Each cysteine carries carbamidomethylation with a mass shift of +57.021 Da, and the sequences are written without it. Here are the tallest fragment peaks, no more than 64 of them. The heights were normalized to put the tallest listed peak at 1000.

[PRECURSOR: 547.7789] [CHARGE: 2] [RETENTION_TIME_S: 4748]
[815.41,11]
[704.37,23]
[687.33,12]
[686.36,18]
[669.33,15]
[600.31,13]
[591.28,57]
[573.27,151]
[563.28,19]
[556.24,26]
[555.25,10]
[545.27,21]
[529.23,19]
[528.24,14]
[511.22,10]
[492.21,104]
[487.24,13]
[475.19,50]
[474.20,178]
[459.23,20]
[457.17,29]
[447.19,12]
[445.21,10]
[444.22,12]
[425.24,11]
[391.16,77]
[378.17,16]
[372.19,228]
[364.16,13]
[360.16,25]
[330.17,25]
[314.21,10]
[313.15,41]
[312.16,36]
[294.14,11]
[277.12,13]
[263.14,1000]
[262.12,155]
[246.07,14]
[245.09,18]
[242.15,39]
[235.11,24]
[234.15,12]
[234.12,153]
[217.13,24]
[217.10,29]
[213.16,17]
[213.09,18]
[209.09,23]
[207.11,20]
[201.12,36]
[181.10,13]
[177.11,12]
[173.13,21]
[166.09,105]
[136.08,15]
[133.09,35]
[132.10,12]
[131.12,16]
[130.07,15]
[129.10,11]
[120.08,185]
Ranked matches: {"NFETVLQPF": "firm, 99%"}
Elemental formula: C52H75N11O15
Theoretical neutral mass: 1093.5444 Da
Bonds covered: 7 of 8
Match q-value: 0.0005
Taxon: Aspergillus oryzae
Measured neutral mass: 1093.543 Da
Cleavage: one end was not made by the enzyme
Residues the ladder does not order: N1-F2
Fragment annotation: 166.09 (y1), 263.14 (y2), 262.12 (b2), 391.16 (b3), 492.21 (b4), 591.28 (b5), 704.37 (b6), 245.09 (b2-NH3), 474.20 (b4-H2O), 573.27 (b5-H2O), 686.36 (b6-H2O), 687.33 (b6-NH3), 234.12 (a2), 563.28 (a5), 173.13 (TV-CO internal), 201.12 (TV internal), 213.16 (VL internal), 242.15 (LQ internal), 277.12 (FE internal), 312.16 (ETV-H2O internal), 314.21 (TVL internal), 330.17 (ETV internal), 360.16 (FET-H2O internal), 378.17 (FET internal), 120.08 (immonium F)

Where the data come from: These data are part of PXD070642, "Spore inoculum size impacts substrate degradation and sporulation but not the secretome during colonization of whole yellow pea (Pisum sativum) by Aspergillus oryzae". Species in the dataset: Lathyrus oleraceus and Aspergillus oryzae RIB40. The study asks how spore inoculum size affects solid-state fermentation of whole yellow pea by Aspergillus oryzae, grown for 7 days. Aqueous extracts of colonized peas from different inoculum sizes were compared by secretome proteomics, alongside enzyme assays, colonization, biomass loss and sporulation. Sample conditions: material: aqueous extract of colonized pea; time: 7 days; medium: whole yellow pea (solid-state fermentation). The peptides result from digestion with trypsin. The spectra were recorded on Orbitrap Exploris 480.